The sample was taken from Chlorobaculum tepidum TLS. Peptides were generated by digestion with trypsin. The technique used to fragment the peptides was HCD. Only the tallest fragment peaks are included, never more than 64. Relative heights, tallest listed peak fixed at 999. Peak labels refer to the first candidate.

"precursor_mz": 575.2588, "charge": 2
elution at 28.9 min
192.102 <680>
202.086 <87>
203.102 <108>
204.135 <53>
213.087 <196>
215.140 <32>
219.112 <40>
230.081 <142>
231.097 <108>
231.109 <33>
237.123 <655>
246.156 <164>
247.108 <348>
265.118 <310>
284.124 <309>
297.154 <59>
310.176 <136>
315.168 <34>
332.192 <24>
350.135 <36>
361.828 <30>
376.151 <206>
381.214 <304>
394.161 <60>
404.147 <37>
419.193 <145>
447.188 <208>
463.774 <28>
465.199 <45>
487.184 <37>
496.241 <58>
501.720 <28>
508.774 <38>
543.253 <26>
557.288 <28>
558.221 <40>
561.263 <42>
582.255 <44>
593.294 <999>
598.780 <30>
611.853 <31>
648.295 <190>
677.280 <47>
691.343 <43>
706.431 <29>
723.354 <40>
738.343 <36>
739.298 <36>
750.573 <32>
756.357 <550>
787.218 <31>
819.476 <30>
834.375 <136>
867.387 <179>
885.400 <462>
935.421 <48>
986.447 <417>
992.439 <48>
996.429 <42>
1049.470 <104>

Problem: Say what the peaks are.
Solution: [(310.176, "y2 +YK"), (381.214, "y3 +A"), (496.241, "y4 +D"), (593.294, "y5 +P"), (297.154, "y5(2+)"), (756.357, "y6 +Y"), (885.400, "y7 +E"), (986.447, "y8 +T"), (265.118, "b2 +YT"), (394.161, "b3 +E"), (738.343, "y6-H2O"), (867.387, "y7-H2O"), (247.108, "b2-H2O"), (376.151, "b3-H2O"), (237.123, "a2"), (203.102, "TE-CO internal"), (213.087, "PD internal"), (231.097, "TE internal"), (284.124, "PDA internal"), (350.135, "DAY internal"), (447.188, "YPDA internal")]

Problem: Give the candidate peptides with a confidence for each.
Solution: YTEYPDAYK 0.99